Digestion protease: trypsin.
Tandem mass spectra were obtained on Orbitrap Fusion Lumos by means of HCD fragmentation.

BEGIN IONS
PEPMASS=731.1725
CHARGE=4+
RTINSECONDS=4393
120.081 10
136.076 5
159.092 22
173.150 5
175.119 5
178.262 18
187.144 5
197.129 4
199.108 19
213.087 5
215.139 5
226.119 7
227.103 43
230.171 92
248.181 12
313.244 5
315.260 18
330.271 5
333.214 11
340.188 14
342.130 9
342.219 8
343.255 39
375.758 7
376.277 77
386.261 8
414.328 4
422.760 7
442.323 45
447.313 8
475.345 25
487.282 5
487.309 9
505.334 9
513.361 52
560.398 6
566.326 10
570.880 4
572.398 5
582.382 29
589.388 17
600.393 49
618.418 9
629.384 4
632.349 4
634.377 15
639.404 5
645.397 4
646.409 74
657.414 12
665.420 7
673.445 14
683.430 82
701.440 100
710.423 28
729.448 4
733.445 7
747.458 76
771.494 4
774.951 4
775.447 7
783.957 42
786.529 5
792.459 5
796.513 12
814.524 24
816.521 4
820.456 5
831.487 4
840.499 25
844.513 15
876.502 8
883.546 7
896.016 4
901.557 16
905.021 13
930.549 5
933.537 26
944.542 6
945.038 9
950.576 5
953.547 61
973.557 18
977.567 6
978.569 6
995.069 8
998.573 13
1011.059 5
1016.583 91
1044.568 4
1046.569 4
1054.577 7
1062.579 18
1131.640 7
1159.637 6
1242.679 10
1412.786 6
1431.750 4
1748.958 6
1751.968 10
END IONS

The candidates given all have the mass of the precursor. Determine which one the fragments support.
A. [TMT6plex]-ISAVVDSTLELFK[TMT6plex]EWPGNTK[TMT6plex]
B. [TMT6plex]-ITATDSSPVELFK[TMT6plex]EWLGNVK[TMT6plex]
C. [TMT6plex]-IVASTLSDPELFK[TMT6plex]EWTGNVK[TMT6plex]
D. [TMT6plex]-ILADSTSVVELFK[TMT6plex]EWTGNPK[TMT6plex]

Option C. The b and y ions that match come to 5 for A, 5 for B, 25 for C and 5 for D.

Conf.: 99%
Explained peaks: 376.277 -> y1 +K[TMT6plex] | 475.345 -> y2 +V | 589.388 -> y3 +N | 646.409 -> y4 +G | 747.458 -> y5 +T | 933.537 -> y6 +W | 1062.579 -> y7 +E | 710.423 -> y8(2+) +K[TMT6plex] | 783.957 -> y9(2+) +F | 840.499 -> y10(2+) +L | 905.021 -> y11(2+) +E | 953.547 -> y12(2+) +P | 1011.059 -> y13(2+) +D | 1054.577 -> y14(2+) +S | 343.255 -> b1 +[TMT6plex]-I | 442.323 -> b2 +V | 513.361 -> b3 +A | 600.393 -> b4 +S | 701.440 -> b5 +T | 814.524 -> b6 +L | 901.557 -> b7 +S | 1016.583 -> b8 +D | 1242.679 -> b10 +PE | 930.549 -> b13(2+) +LFK[TMT6plex] | 995.069 -> b14(2+) +E | 629.384 -> y4-NH3 | 729.448 -> y5-H2O | 1044.568 -> y7-H2O | 774.951 -> y9-H2O(2+) | 775.447 -> y9-NH3(2+) | 831.487 -> y10-H2O(2+) | 896.016 -> y11-H2O(2+) | 944.542 -> y12-H2O(2+) | 945.038 -> y12-NH3(2+) | 582.382 -> b4-H2O | 683.430 -> b5-H2O | 796.513 -> b6-H2O | 883.546 -> b7-H2O | 998.573 -> b8-H2O | 315.260 -> a1 | 414.328 -> a2 | 572.398 -> a4 | 673.445 -> a5 | 786.529 -> a6 | 187.144 -> int(TL-CO) | 197.129 -> int(TL-H2O) | 199.108 -> int(PE-CO) | 213.087 -> int(DP) | 215.139 -> int(TL) | 227.103 -> int(PE) | 340.188 -> int(PEL) | 342.130 -> int(DPE) | 487.309 -> int(K[TMT6plex]E) | 505.334 -> int(FK[TMT6plex]) | 618.418 -> int(LFK[TMT6plex]) | 634.377 -> int(FK[TMT6plex]E) | 820.456 -> int(FK[TMT6plex]EW) | 844.513 -> int(PELFK[TMT6plex]) | 973.557 -> int(PELFK[TMT6plex]E) | 120.081 -> imm(F) | 159.092 -> imm(W) | 230.171 -> whole tag